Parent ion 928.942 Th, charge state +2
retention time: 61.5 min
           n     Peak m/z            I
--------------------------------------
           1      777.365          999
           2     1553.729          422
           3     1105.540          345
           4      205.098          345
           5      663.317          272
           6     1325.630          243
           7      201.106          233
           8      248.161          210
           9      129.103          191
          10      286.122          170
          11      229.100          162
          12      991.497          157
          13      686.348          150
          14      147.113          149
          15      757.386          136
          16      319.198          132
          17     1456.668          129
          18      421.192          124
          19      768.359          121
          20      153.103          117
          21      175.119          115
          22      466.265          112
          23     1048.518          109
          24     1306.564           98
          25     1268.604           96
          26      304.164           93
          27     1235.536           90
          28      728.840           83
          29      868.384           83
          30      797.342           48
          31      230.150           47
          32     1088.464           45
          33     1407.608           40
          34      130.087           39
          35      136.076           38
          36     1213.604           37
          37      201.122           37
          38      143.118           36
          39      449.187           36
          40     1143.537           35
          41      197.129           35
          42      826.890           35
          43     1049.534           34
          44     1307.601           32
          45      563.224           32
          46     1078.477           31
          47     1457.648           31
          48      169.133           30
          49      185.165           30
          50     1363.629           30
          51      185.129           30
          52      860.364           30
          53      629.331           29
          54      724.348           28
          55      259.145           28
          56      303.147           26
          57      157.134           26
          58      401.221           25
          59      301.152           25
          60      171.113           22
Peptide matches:
- FGVPMGYGGPHAGYFATK [99%]
Intensity explained: 81%
Protein: Glycine dehydrogenase (decarboxylating) (gcvP, Q1D7X2)
Protein's organism: Myxococcus xanthus
Observed mass: 1855.869 Da
Order not shown by the fragments: F1-G2, P10-H11
Explained peaks: y1 (147.113), y2 (248.161), y3 (319.198), y4 (466.265), y5 (629.331), y6 (686.348), y7 (757.386), y9 (991.497), y10 (1048.518), y11 (1105.540), y12 (1268.604), y13 (1325.630), y13 2+ (663.317), y14 (1456.668), y14 2+ (728.840), y15 (1553.729), y15 2+ (777.365), y16 2+ (826.890), b2 (205.098), b3 (304.164), b4 (401.221), y1-H2O (129.103), y1-NH3 (130.087), y2-H2O (230.150), y13-H2O (1307.601), y15-H2O 2+ (768.359), int(VP-CO) (169.133), int(VP) (197.129), int(PM-CO) (201.106), int(PM) (229.100), int(PMG) (286.122), int(PMGY) (449.187), int(PMGYGG) (563.224), imm Y (136.076)

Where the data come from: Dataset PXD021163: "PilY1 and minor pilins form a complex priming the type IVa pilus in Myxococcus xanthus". Species: Myxococcus xanthus DK 1622. Conditions of this sample: strain: DK1622 derivative. Protease: trypsin. MS used: Q Exactive.